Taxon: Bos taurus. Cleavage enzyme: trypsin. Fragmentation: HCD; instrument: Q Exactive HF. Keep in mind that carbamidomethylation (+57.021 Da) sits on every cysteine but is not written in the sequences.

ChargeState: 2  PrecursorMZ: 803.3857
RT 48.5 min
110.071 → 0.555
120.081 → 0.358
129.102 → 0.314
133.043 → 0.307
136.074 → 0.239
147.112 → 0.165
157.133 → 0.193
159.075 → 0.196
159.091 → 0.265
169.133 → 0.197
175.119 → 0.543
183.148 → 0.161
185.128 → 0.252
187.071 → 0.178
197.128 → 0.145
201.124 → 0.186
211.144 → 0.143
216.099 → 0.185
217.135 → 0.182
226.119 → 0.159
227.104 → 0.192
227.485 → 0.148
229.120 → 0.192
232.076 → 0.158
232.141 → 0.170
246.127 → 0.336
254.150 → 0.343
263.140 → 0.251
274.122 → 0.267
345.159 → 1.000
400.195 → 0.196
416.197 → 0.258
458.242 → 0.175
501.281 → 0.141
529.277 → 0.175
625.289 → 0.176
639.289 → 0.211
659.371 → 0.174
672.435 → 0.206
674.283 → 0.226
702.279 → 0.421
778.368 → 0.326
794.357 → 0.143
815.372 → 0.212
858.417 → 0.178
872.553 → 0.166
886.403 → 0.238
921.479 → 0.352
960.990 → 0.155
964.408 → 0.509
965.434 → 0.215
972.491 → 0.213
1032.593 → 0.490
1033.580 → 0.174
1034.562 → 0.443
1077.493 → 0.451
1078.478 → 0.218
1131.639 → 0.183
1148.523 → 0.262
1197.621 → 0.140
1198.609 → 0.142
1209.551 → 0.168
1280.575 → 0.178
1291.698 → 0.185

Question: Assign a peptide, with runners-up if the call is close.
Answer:
#1 IACLALGTNEYHPF, 0.99

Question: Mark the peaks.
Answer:
- 345.159: b3
- 110.071: immonium H
- 964.408: y8
- 1077.493: y9
- 120.081: immonium F
- 133.043: immonium C(cam)
- 1148.523: y10
- 416.197: internal-ACLA
- 185.128: b2
- 263.140: y2
- 136.074: immonium Y
- 674.283: y5-H2O
- 400.195: y3
- 157.133: a2
- 458.242: b4
- 529.277: b5
- 501.281: a5

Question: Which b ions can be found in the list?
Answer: b2, b3, b4 and b5.

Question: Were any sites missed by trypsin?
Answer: None present.